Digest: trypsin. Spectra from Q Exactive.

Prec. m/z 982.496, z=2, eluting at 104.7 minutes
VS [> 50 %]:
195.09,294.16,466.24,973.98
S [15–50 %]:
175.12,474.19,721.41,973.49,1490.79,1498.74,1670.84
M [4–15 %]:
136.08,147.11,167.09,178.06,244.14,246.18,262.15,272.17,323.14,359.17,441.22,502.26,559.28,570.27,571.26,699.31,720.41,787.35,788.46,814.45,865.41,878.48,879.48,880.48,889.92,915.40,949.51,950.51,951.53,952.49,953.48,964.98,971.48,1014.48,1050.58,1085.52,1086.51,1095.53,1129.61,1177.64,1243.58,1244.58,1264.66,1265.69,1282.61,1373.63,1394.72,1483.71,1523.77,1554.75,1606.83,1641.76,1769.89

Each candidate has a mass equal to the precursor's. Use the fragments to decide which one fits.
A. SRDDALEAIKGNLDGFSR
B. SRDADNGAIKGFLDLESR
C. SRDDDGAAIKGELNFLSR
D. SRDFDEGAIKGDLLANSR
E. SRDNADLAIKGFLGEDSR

Candidate A. b and y ions matched in the spectrum: 12 for A, 7 for B, 8 for C, 4 for D and 4 for E.

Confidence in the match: firm
Matched peaks: 175.12 (y1) | 244.14 (b2) | 262.15 (y2) | 359.17 (b3) | 466.24 (y4) | 474.19 (b4) | 787.35 (b7) | 865.41 (y8) | 953.48 (b9-18) | 971.48 (b9) | 973.49 (parent-18^2+) | 973.98 (parent-17^2+) | 1177.64 (y11) | 1490.79 (y14) | 1498.74 (b14)
Likely interfering peptide: GHVFEESQVAGTPMFVVK (2+, m/z 981.49): 147.11 (y1) | 195.09 (b2) | 246.18 (y2) | 294.16 (b3) | 441.22 (b4) | 699.31 (b6) | 720.41 (y6) | 878.48 (y8) | 949.51 (y9)